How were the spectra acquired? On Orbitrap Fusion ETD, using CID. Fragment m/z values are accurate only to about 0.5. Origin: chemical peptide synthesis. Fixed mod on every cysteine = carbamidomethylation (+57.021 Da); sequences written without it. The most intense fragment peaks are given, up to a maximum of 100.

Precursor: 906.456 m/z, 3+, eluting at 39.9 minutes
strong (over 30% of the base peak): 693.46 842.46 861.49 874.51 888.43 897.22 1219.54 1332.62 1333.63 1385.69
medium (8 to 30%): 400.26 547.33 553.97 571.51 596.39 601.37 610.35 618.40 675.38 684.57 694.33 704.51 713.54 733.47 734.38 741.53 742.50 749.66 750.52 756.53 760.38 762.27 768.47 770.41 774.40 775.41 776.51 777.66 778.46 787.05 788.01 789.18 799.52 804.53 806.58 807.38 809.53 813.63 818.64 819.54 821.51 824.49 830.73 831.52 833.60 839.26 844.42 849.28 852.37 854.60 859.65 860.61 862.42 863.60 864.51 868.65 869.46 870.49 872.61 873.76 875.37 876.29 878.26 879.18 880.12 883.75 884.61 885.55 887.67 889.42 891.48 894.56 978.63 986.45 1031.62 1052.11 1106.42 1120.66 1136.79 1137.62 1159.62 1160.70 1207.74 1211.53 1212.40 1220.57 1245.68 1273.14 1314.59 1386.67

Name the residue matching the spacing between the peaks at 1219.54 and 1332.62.
The observed gap, 113.08, agrees with the residue mass of leucine or isoleucine (L/I), 113.08.

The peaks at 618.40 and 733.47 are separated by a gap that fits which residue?
Gap of 115.07 observed, consistent with residue mass 115.03 for aspartate (D).

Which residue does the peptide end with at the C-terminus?
The residue is arginine (R).

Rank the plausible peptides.
TAMSSHFTQDLLPEQGIQDAFPKR - 90%

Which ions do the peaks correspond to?
400.26 y3, 547.33 y4, 618.40 y5, 733.47 y6, 861.49 y7, 1031.62 y9, 1159.62 y10, 1385.69 y12, 693.46 y12(2+), 806.58 y14(2+), 978.63 y17(2+), 1052.11 y18(2+), 1120.66 y19(2+), 1207.74 y21(2+), 1273.14 y22(2+), 762.27 b7, 1106.42 b10, 553.97 b10(2+), 1219.54 b11, 610.35 b11(2+), 1332.62 b12, 872.61 b16(2+), 734.38 y6 isotope, 1160.70 y10 isotope, 1220.57 b11 isotope, 1333.63 b12 isotope, 1386.67 y12 isotope

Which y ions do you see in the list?
y3, y4, y5, y6, y7, y9, y10, y12, y14, y17, y18, y19, y21 and y22.

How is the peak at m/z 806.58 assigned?
That peak, m/z 806.58, is y14(2+): the last 14 residues (LLPEQGIQDAFPKR), charge 2+.